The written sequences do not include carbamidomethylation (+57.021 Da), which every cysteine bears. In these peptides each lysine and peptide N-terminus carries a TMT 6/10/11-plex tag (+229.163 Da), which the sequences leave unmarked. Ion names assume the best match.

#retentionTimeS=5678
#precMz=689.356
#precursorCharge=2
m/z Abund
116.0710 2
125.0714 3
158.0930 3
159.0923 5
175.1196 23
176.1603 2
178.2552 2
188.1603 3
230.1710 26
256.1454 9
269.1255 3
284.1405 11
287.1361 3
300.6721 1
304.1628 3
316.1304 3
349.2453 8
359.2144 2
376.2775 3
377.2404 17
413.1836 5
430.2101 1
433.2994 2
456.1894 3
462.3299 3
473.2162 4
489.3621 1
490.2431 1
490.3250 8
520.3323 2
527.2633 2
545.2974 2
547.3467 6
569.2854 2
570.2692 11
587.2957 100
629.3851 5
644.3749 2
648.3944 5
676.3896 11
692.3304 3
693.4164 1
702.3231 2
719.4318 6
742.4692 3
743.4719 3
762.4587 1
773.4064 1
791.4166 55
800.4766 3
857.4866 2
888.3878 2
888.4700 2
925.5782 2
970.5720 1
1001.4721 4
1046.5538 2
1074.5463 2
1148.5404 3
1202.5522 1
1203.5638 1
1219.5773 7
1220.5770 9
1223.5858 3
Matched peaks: 158.0930 is y_1-NH3, 159.0923 is imm W, 175.1196 is y_1, 230.1710 is whole tag, 256.1454 is internal PW-CO, 284.1405 is internal PW, 287.1361 is y_2-NH3, 304.1628 is y_2, 316.1304 is internal WE, 349.2453 is a_1, 377.2404 is b_1, 413.1836 is internal PWE, 462.3299 is a_2, 473.2162 is y_3-NH3, 490.2431 is y_3, 490.3250 is b_2, 547.3467 is b_3, 569.2854 is y_4-H2O, 570.2692 is y_4-NH3, 587.2957 is y_4, 648.3944 is a_4, 676.3896 is b_4, 702.3231 is y_5, 773.4064 is b_5-H2O, 791.4166 is b_5, 888.3878 is y_7, 888.4700 is b_6, 1001.4721 is y_8, 1046.5538 is a_7, 1074.5463 is b_7
Sequence: FLGEDPWER (almost certain, 99%)
Chemical formula: C61[13C]4H93N14[15N]O18 | Theoretical neutral mass: 1376.6928 Da | Bonds covered: 8 of 8 | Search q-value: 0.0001 | Protein match: Acetyl-CoA carboxylase, biotin carboxyl carrier protein (Dhaf_3508, B8FQ65) | Species: Desulfitobacterium hafniense | Precursor neutral mass: 1376.697 Da | Order taken from the database: none
Likely interfering peptide: EWM(ox)M(ox)EQINVVEQLR, 3+, precursor 689.35. Ions: 545.2974 is b_2, 644.3749 is y_5, 692.3304 is b_3, 857.4866 is y_7, 970.5720 is y_8

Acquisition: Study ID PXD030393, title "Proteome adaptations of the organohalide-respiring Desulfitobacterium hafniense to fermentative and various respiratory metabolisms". Species sampled: Desulfitobacterium hafniense DCB-2. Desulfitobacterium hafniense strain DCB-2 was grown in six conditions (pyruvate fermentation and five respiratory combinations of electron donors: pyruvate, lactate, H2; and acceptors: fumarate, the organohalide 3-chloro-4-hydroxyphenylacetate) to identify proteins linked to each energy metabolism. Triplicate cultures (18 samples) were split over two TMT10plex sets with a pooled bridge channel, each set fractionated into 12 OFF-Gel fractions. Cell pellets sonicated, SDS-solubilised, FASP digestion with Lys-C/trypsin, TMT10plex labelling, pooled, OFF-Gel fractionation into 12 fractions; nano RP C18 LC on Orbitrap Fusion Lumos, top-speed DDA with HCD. Digestion protease: trypsin. Tandem mass spectra were obtained on Orbitrap Fusion Lumos by means of HCD fragmentation.